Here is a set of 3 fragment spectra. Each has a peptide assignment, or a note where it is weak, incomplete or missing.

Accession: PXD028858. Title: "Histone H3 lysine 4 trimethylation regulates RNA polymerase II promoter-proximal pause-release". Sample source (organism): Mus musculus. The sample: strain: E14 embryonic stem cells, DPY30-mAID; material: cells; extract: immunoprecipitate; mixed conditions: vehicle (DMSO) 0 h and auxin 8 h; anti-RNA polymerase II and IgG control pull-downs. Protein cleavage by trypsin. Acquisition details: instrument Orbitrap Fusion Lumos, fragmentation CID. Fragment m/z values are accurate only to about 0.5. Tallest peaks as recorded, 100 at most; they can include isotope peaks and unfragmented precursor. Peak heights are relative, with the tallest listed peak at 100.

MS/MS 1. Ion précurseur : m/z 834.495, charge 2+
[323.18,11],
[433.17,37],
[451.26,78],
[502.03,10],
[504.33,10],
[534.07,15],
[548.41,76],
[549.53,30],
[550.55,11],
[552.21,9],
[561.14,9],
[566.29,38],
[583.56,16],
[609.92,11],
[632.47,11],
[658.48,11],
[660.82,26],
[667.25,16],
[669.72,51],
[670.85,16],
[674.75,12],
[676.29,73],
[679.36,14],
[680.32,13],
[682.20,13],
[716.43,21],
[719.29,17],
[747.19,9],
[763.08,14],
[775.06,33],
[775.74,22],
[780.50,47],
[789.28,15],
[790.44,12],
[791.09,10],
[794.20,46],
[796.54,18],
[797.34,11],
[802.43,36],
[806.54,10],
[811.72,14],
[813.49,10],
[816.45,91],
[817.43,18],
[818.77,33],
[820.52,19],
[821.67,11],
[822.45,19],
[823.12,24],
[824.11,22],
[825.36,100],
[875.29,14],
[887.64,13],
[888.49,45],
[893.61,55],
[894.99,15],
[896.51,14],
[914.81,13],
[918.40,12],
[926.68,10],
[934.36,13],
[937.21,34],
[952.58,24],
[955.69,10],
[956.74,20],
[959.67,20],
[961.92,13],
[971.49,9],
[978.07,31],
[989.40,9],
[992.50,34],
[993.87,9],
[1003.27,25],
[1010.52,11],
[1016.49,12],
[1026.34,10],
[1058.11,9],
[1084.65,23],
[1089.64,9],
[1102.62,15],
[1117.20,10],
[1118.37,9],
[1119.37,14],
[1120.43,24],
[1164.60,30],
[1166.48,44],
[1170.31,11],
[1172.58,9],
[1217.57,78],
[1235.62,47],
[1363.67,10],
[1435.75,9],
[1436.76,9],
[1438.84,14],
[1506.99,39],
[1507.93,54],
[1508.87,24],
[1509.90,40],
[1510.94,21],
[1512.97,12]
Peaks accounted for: 451.26 (y1), 566.29 (y2), 679.36 (y3), 780.50 (y4), 893.61 (y5), 992.50 (y6), 1164.60 (y8), 1235.62 (y9), 433.17 (b1), 504.33 (b2), 561.14 (b3), 676.29 (b4), 888.49 (b6), 989.40 (b7), 1102.62 (b8), 1217.57 (b9), 971.49 (b7-H2O), 1084.65 (b8-H2O), 825.36 (precursor-H2O^2+)
Best candidate: [TMTpro]-QAGDVITIDK[TMTpro]
Assignment confidence: 0.99
Alternatives: none in contention

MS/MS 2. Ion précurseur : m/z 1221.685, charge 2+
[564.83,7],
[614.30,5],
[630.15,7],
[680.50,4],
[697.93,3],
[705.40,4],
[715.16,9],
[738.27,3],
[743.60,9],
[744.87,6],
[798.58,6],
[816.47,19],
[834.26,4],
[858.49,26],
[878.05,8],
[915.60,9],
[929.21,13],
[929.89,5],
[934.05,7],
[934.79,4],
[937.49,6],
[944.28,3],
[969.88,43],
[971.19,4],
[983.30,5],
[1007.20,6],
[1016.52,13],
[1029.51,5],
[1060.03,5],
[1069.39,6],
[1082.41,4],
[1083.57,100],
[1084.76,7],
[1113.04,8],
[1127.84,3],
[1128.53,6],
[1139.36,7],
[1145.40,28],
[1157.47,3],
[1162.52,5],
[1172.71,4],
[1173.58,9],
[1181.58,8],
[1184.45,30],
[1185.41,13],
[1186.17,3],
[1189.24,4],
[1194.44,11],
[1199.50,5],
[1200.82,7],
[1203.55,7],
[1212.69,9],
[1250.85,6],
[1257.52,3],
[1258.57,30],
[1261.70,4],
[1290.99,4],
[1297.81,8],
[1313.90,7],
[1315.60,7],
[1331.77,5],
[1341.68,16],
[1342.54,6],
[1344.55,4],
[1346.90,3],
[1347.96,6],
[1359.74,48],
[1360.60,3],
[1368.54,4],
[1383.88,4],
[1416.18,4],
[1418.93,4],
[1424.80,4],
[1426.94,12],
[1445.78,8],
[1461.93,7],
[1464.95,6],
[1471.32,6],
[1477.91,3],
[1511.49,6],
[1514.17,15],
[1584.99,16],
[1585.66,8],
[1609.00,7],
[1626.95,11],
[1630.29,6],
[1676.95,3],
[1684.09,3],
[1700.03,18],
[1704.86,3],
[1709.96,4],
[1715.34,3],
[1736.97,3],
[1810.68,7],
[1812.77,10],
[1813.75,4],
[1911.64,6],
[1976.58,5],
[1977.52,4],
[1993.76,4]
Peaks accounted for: 614.30 (y2), 715.16 (y3), 816.47 (y4), 915.60 (y5), 1083.57 (y7), 1184.45 (y8), 1297.81 (y9), 1426.94 (y10), 1584.99 (y12), 1700.03 (y13), 1812.77 (y14), 743.60 (b4), 858.49 (b5), 1016.52 (b7), 1145.40 (b8), 1258.57 (b9), 1359.74 (b10), 1626.95 (b13), 1341.68 (b10-H2O), 1609.00 (b13-H2O), 1709.96 (b14-H2O), 1331.77 (a10), 1212.69 (precursor-H2O^2+), 1084.76 (y7 iso1), 1185.41 (y8 iso1), 1342.54 (b10-H2O iso1), 1360.60 (b10 iso1), 1813.75 (y14 iso1)
Best candidate: [TMTpro]-PEVIDASELTPAVTTYK[TMTpro]
Assignment confidence: 0.99
Alternatives: none in contention

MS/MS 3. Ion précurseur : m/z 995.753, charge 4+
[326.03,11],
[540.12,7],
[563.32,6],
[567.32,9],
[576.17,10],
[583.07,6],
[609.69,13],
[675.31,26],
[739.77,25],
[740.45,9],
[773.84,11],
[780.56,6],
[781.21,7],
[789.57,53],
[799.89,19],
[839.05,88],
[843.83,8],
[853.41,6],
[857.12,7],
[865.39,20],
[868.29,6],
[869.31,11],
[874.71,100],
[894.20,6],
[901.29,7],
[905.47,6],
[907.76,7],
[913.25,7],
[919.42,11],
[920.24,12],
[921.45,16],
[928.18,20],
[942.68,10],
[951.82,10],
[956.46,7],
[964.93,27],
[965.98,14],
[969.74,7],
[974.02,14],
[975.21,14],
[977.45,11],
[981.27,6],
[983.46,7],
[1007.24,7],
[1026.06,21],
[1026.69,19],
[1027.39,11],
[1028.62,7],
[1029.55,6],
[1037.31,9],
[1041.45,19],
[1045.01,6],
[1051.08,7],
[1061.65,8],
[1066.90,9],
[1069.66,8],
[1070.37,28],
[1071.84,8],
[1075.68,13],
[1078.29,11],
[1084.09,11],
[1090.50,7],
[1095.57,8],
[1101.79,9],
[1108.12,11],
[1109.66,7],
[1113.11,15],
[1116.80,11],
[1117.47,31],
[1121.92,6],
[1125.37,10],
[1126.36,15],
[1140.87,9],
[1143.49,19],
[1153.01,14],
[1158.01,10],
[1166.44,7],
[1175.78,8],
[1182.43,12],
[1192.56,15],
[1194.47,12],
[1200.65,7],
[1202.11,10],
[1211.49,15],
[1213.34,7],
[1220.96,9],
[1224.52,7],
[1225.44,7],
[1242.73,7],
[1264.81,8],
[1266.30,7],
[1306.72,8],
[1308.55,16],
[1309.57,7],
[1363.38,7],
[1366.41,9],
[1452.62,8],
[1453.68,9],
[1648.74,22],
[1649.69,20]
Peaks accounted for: 326.03 (y2), 540.12 (y4), 928.18 (y8), 1041.45 (y9), 1211.49 (y11), 1308.55 (y12), 1452.62 (y14), 1648.74 (y16), 1117.47 (y22^2+), 1153.01 (y23^2+), 1202.11 (y24^2+), 576.17 (b3), 789.57 (b14^2+), 839.05 (b15^2+), 874.71 (b16^2+), 1037.31 (b19^2+), 1264.81 (b24^2+), 1194.47 (y11-NH3), 1108.12 (y22-H2O^2+), 1143.49 (y23-H2O^2+), 1242.73 (y25-H2O^2+), 1309.57 (y12 iso1), 1649.69 (y16 iso1)
Best candidate: [+304.2071]-LASPSGSTSSGLEVVAPEVTSAPVSGPGILDDSATIC[+47.9847]R
Assignment confidence: 0.35
Alternatives: none in contention